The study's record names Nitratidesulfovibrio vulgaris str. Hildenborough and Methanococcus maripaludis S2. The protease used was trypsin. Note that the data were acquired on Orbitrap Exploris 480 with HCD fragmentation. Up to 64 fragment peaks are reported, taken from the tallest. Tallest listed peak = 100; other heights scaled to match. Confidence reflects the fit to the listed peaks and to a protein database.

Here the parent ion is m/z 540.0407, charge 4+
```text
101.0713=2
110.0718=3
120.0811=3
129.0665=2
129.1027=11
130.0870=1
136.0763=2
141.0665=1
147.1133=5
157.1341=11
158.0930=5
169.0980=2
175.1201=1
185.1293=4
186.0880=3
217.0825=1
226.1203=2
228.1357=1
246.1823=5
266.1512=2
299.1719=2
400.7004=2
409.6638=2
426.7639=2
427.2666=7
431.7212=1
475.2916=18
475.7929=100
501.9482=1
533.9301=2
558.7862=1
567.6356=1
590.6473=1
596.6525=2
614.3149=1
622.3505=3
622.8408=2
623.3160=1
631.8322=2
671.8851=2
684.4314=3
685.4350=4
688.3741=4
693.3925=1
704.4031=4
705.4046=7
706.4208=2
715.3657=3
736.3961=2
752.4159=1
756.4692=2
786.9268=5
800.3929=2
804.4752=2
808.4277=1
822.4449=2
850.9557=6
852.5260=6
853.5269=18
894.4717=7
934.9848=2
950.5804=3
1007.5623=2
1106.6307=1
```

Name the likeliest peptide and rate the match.
1. ALNASGATEVHVAKDAAEKFK 99%

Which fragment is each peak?
110.0718 [H immonium], 120.0811 [F immonium], 129.1027 [y1-18], 130.0870 [y1-17], 147.1133 [y1], 157.1341 [a2], 185.1293 [b2], 299.1719 [b3], 567.6356 [y16^3], 596.6525 [y17^3], 622.3505 [y5], 671.8851 [y12^2], 693.3925 [y6], 736.3961 [y13^2], 786.9268 [y14^2], 808.4277 [y7], 822.4449 [y15^2], 850.9557 [y16^2], 894.4717 [y17^2], 1007.5623 [y9], 1106.6307 [y10]

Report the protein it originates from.
Glycolate oxidase, subunit GlcD (glcD, Q726S9, Nitratidesulfovibrio vulgaris), residues 299 to 319.

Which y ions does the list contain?
y1, y5, y6, y7, y9, y10, y12, y13, y14, y15, y16 and y17.

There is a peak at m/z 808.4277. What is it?
The annotation at m/z 808.4277 is y7, which stands for the last 7 residues (DAAEKFK), charge 1+.

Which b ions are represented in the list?
b2 and b3.